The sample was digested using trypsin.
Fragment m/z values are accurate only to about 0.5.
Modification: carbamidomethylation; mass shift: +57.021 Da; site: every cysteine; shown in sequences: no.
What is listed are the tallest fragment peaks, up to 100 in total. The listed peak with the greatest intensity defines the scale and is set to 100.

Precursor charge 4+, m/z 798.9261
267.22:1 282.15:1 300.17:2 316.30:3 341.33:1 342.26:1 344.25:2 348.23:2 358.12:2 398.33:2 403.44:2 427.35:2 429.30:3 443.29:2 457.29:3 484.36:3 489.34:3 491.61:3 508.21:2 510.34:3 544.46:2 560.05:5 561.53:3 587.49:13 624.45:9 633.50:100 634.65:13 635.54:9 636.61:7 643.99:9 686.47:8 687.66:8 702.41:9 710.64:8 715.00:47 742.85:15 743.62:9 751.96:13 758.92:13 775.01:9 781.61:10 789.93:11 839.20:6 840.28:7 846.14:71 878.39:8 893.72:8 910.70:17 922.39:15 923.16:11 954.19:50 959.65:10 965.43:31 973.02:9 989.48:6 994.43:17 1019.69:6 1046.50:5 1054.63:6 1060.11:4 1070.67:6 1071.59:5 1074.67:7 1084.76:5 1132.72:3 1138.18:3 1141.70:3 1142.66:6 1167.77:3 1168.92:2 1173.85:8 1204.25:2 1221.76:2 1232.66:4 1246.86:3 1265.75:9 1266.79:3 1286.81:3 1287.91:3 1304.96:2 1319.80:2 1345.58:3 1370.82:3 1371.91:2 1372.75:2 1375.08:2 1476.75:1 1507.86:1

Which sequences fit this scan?
IVSFLIKQDEISEVYYPGLTTAHLEQAK (prob. 99%)

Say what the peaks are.
1265.75 -> y12 | 633.50 -> y12++ | 715.00 -> y13++ | 846.14 -> y15++ | 910.70 -> y16++ | 954.19 -> y17++ | 1132.72 -> y20++ | 965.43 -> y25+++ | 994.43 -> y26+++ | 300.17 -> b3 | 1173.85 -> b10 | 587.49 -> b10++ | 1286.81 -> b11 | 643.99 -> b11++ | 751.96 -> b13++ | 457.29 -> y4-H2O | 429.30 -> b4-H2O | 1266.79 -> y12 isotope | 1287.91 -> b11 isotope

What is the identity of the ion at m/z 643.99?
The peak at m/z 643.99 belongs to b11++, i.e. the first 11 residues (IVSFLIKQDEI), charge 2+.

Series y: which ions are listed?
y12, y13, y15, y16, y17, y20, y25 and y26.